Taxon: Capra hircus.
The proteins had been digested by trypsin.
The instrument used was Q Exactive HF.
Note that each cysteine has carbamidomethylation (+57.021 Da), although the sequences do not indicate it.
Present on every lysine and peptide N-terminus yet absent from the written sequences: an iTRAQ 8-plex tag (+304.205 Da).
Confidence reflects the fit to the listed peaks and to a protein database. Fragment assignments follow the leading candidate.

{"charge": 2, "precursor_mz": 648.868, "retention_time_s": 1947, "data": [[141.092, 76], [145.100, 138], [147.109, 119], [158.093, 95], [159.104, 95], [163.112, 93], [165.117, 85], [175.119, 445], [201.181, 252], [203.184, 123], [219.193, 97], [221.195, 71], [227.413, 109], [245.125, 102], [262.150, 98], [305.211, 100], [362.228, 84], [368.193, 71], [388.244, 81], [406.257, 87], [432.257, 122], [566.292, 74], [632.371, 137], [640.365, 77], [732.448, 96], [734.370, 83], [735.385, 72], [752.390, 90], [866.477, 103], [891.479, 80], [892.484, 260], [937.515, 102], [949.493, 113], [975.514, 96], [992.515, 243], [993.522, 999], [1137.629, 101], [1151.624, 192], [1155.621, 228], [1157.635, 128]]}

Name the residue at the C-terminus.
R, arginine.

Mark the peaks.
175.119  y1+
262.150  y2+
432.257  y4+
632.371  y6+
891.479  y8+
406.257  b1+
566.292  b2+
752.390  b4+
158.093  y1-NH3+
245.125  y2-NH3+
305.211  tag ion

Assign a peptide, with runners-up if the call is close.
TCVSLAVSR (firm, 99%)